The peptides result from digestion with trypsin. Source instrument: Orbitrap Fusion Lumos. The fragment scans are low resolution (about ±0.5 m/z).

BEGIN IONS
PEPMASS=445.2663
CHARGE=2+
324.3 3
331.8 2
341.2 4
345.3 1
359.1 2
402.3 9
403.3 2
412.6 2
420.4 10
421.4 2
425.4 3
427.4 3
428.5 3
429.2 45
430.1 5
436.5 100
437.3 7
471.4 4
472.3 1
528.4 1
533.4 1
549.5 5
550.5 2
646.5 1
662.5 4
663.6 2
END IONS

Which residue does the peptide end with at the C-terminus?
The residue is arginine (R).

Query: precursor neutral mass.
Result 888.518 Da; calc: (m/z − 1.00728) × 2.

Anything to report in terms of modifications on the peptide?
No reportable modification.

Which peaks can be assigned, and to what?
m/z 345.3: y3 +GLR
m/z 402.3: y4 +G
m/z 549.5: y5 +F
m/z 662.5: y6 +L
m/z 331.8: y6 2+
m/z 341.2: b3 +QVL
m/z 324.3: b3-NH3
m/z 471.4: b4-NH3
m/z 436.5: precursor-H2O 2+
m/z 403.3: y4 13C
m/z 472.3: b4-NH3 13C
m/z 550.5: y5 13C
m/z 663.6: y6 13C

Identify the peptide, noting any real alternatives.
QVLFGGLR
Conf.: confident
Other contenders: none

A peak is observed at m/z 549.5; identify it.
The ion y5 accounts for m/z 549.5: the last 5 residues (FGGLR), charge 1+.

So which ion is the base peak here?
It is precursor-H2O 2+ at m/z 436.5: the whole peptide after loss of water.

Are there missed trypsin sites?
None present.